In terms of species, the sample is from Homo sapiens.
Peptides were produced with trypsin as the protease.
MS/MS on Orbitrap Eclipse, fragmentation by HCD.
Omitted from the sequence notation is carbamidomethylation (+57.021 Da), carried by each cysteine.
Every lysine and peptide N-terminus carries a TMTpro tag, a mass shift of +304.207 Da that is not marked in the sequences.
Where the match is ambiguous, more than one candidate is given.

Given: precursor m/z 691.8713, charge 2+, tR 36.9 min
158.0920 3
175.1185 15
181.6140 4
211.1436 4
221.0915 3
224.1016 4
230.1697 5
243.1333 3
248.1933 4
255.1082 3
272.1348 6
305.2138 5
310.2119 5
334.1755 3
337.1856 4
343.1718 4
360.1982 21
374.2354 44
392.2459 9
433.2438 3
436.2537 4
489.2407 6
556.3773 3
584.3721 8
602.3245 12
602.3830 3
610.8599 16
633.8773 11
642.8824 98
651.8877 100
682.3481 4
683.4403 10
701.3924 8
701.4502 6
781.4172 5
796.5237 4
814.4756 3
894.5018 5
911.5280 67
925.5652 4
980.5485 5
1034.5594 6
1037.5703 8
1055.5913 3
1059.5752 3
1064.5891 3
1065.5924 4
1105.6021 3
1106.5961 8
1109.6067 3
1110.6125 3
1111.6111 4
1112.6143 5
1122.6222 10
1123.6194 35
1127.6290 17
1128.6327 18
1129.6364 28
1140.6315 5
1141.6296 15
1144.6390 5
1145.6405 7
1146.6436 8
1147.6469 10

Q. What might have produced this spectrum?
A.
1. S(+79.97)PLVLEANR: 0.99

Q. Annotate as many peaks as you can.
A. 175.1185 [y1], 360.1982 [y3], 489.2407 [y4], 602.3245 [y5], 701.3924 [y6], 814.4756 [y7], 911.5280 [y8], 682.3481 [b3], 781.4172 [b4], 894.5018 [b5], 158.0920 [y1-NH3], 272.1348 [y2-NH3], 343.1718 [y3-NH3], 584.3721 [b3-H3PO4], 683.4403 [b4-H3PO4], 796.5237 [b5-H3PO4], 925.5652 [b6-H3PO4], 642.8824 [precursor-H3PO4(2+)], 310.2119 [internal-PLV], 305.2138 [cleaved tag]